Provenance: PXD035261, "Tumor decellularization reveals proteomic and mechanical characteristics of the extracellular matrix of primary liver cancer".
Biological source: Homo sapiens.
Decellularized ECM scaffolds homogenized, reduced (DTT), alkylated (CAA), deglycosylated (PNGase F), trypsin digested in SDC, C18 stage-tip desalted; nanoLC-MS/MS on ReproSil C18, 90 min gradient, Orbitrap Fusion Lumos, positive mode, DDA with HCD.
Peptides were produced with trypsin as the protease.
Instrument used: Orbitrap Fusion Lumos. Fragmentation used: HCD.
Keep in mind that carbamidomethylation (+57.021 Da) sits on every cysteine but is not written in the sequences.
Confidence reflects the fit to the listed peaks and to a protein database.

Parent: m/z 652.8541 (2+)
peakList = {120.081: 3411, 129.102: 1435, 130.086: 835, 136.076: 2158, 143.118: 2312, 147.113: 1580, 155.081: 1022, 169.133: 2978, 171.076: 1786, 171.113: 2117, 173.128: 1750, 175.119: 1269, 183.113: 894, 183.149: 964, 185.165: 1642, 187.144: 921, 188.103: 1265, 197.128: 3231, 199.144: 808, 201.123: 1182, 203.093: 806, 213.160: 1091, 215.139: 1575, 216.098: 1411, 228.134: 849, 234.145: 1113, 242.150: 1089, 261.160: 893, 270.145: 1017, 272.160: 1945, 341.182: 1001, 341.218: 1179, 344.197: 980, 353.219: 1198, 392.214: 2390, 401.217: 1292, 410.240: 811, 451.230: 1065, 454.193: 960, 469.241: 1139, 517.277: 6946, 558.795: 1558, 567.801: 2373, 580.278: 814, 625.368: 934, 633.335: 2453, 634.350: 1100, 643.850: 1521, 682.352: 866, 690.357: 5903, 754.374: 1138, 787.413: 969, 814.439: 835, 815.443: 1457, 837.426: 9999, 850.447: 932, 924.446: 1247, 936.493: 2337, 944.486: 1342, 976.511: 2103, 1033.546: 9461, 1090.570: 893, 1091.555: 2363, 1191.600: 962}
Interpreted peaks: y5 at 633.34; y6 at 690.36; y7 at 837.43; y8 at 936.49; y9^2+ at 517.28; y10^2+ at 567.80; b2 at 171.11; b3 at 272.16; y10-H2O^2+ at 558.80; a2 at 143.12; precursor-H2O^2+ at 643.85; int. GP at 155.08; int. PV-CO at 169.13; int. LT-CO at 187.14; int. PV at 197.13; int. LT at 215.14; int. PVF at 344.20; int. PVFG at 401.22; F immonium at 120.08; Y immonium at 136.08
ID: GLTPVFGPYTRP (99%)
Modifications: none | Molecular formula: C62H93N15O16 | Calculated mass: 1303.6925 Da | Error: +0.9 ppm | Intensity explained: 48% | Bond coverage: 6 of 11 | From protein: Mesoderm-specific transcript homolog protein (MEST, Q5EB52) | Position in protein: 216-227 | Protein's organism: Homo sapiens | Cleavage: one end was not made by the enzyme | Order taken from the database: G1-L2, P8-P12